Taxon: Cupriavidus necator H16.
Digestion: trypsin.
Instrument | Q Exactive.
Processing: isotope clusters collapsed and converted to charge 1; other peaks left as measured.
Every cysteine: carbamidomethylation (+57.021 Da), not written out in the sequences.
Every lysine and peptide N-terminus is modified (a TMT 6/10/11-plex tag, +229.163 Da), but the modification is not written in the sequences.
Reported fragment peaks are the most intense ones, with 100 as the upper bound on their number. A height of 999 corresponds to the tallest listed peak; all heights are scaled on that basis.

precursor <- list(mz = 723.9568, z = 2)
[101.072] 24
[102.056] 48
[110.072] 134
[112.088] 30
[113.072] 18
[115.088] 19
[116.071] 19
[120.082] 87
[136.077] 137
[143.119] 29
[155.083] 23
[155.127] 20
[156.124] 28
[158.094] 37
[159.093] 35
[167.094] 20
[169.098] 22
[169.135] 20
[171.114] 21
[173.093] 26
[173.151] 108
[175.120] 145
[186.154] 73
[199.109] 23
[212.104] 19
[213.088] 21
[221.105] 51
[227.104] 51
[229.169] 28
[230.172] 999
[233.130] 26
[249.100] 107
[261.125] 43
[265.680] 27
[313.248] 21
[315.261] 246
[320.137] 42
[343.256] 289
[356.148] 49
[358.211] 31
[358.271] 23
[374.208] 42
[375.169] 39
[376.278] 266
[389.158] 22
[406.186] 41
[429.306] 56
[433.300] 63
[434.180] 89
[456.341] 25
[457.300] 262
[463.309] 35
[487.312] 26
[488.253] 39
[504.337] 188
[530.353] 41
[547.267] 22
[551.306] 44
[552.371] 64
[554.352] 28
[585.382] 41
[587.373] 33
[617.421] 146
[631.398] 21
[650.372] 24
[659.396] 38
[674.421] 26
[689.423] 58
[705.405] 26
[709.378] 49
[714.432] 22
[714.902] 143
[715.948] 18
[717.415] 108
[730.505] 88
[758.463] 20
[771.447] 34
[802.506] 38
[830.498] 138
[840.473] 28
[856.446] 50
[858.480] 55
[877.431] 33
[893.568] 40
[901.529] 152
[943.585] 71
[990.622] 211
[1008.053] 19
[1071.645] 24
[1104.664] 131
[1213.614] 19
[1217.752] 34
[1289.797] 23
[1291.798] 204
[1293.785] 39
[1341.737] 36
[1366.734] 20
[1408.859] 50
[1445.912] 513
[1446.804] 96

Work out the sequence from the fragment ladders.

In neutral form, the 2+ precursor at m/z 723.9568 has a mass of 1445.899 Da.

For the y series, read from the C-terminus and start from water plus a proton (19.018):
y1 376.278: +357.260 = K(+229.16)
y2 504.337: +128.059 = Q
y3 617.421: +113.084 = L/I
y4 730.505: +113.084 = L/I
y5 893.568: +163.063 = Y
y6 990.622: +97.054 = P
y7 1104.664: +114.042 = N
Step from the final y ion to the whole peptide (MH+): 342.24 = L/I with the terminal +229.16

From a start of one proton (1.007), the b ions read from the N-terminal end:
b1 343.256: +342.249 = L/I with the terminal +229.16
b2 457.300: +114.044 = N
b3 554.352: +97.052 = P
b4 717.415: +163.063 = Y
b5 830.498: +113.083 = L/I
b6 943.585: +113.087 = L/I
b7 1071.645: +128.060 = Q
From the last b ion up to MH+ less water: 357.25 = K(+229.16)

Match = INPYLIQK, mass (calc.) = 1445.901 Da. The steps do not tell L from I, so the letters chosen there are not shown by the ladders.

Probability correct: 99%
Fragment annotation:
101.072	Q immonium
136.077	Y immonium
230.172	whole tag
315.261	a1
343.256	b1
374.208	int(PYL)
375.169	int(NPY)
376.278	y1
429.306	a2
457.300	b2
487.312	y2-17
488.253	int(NPYL)
504.337	y2
554.352	b3
617.421	y3
689.423	a4
717.415	b4
730.505	y4
802.506	a5
830.498	b5
893.568	y5
943.585	b6
990.622	y6
1071.645	b7
1104.664	y7